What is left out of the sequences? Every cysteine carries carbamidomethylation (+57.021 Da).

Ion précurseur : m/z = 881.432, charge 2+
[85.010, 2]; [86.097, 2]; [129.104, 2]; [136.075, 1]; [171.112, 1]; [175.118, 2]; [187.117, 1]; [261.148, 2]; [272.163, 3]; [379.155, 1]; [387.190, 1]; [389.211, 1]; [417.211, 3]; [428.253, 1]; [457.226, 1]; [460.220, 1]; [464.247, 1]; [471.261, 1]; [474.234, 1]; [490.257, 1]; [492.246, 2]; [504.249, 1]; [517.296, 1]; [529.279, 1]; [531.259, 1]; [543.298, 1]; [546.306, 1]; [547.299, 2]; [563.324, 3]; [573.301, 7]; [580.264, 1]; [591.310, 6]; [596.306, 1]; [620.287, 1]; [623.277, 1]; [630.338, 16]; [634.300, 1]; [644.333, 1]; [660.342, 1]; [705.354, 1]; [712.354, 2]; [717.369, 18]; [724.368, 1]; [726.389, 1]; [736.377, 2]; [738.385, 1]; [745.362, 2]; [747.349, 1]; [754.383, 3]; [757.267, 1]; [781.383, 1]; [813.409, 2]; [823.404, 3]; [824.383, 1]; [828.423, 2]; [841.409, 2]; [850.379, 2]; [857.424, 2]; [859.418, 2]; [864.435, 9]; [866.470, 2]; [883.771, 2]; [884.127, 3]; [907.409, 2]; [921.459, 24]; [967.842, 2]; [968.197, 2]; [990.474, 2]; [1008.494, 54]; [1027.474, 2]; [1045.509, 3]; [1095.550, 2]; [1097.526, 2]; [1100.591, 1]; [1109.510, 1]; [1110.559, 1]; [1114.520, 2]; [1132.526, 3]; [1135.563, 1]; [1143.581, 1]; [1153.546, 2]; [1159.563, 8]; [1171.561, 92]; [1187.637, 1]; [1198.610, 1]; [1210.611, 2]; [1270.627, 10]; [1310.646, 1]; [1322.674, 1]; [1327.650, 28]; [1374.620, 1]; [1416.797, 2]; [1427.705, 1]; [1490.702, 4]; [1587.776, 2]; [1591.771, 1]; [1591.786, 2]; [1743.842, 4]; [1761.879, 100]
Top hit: GLTYGVYSGFSPMQVR (99%)
Modifications: none; Molecular formula: C80H120N20O23S; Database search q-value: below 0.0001; Observed mass: 1760.849 Da; Order taken from the database: G1-L2, P12-V15
Matched peaks:
- 175.12: y1 +R
- 630.34: y5
- 717.37: y6 +S
- 864.44: y7 +F
- 921.46: y8 +G
- 1008.49: y9 +S
- 1171.56: y10 +Y
- 1270.63: y11 +V
- 1327.65: y12 +G
- 1490.70: y13 +Y
- 1591.77: y14 +T
- 171.11: b2 +GL
- 272.16: b3 +T
- 492.25: b5 +YG
- 591.31: b6 +V
- 754.38: b7 +Y
- 841.41: b8 +S
- 1045.51: b10 +GF
- 1132.53: b11 +S
- 1587.78: b15
- 990.47: y9-18
- 1153.55: y10-18
- 417.21: b4-18
- 474.23: b5-18
- 573.30: b6-18
- 736.38: b7-18
- 823.40: b8-18
- 1027.47: b10-18
- 1114.52: b11-18
- 464.25: a5
- 813.41: a8
- 86.10: immonium L/I
- 136.08: immonium Y

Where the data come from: Species: Pseudomonas fluorescens. Recorded for this sample: material: cells; medium: BHI broth; time: 24 h growth; extract: whole-cell lysate, tryptic digest. The proteins were cleaved with trypsin. Instrument used: TripleTOF 6600.